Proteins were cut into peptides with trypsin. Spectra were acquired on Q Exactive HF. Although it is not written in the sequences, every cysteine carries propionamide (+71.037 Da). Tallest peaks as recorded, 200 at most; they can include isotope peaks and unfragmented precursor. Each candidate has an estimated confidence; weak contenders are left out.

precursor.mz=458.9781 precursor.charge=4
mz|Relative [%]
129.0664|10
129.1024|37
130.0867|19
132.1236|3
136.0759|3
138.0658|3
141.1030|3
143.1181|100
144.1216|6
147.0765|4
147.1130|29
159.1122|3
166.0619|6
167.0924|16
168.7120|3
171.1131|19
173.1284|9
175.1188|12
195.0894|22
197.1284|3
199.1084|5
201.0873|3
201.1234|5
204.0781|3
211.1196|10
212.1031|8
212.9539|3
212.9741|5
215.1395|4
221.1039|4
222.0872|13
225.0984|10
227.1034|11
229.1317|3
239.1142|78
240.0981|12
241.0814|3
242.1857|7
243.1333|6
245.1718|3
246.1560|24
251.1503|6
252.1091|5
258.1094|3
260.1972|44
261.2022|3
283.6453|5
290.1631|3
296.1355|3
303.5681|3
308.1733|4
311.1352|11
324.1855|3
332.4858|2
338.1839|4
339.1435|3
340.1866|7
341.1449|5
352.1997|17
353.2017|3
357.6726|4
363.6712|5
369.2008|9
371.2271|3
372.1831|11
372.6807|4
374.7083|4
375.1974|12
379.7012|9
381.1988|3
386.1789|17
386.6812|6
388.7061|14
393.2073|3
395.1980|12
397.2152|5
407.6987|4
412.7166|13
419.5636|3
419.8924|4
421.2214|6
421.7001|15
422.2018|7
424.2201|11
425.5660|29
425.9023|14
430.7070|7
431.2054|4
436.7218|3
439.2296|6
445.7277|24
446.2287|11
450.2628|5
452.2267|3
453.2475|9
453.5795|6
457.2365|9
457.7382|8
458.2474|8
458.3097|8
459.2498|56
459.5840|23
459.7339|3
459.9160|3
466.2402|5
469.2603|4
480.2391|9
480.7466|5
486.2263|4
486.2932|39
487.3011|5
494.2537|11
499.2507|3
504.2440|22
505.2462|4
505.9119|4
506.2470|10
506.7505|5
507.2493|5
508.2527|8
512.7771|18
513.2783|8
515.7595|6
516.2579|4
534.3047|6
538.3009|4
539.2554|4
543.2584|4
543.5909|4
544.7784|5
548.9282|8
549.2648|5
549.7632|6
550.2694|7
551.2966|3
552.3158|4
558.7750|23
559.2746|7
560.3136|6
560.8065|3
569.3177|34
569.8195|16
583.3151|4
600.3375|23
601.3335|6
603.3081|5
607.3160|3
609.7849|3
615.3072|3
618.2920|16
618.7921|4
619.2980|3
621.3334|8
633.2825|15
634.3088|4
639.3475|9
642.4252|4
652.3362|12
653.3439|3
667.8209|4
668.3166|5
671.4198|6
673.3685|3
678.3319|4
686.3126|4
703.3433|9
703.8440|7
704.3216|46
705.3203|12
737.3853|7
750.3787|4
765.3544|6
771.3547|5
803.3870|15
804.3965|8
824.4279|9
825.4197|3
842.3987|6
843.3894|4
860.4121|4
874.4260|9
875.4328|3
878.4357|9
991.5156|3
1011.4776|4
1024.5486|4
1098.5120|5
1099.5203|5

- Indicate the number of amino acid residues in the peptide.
  A total of 17 residues.

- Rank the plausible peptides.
  1) GIEQAVHSHAVAEEEAR | 99%

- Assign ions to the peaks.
  143.1181 (a2), 144.1216 (a2+i), 171.1131 (b2), 175.1188 (y1), 229.1317 (y2-17), 246.1560 (y2), 296.1355 (internal-SHA), 308.1733 (internal-AVH), 375.1974 (y3), 480.2391 (b9^2), 486.2263 (y4-18), 499.2507 (b5), 504.2440 (y4), 505.2462 (y4+i), 506.2470 (y9^2), 506.7505 (y9^2+i), 507.2493 (y9^2+2i), 515.7595 (b10^2), 516.2579 (b10^2+i), 549.7632 (y10^2), 550.2694 (y10^2+i), 609.7849 (y11-17^2), 618.2920 (y11^2), 618.7921 (y11^2+i), 619.2980 (y11^2+2i), 633.2825 (y5), 667.8209 (y12^2), 668.3166 (y12^2+i), 686.3126 (y6-18), 703.3433 (y13^2), 703.8440 (y13^2+i), 704.3216 (y6), 705.3203 (y6+i), 803.3870 (y7), 804.3965 (y7+i), 874.4260 (y8), 875.4328 (y8+i), 1011.4776 (y9), 1098.5120 (y10), 1099.5203 (y10+i)
Probable second peptide in the scan: THLSLSHNPELK [z=3] - 147.1130 (y1), 239.1142 (b2), 260.1972 (y2), 352.1997 (b3), 439.2296 (b4), 486.2932 (y4), 552.3158 (b5), 600.3375 (y5), 639.3475 (b6), 824.4279 (y7), 1024.5486 (y9)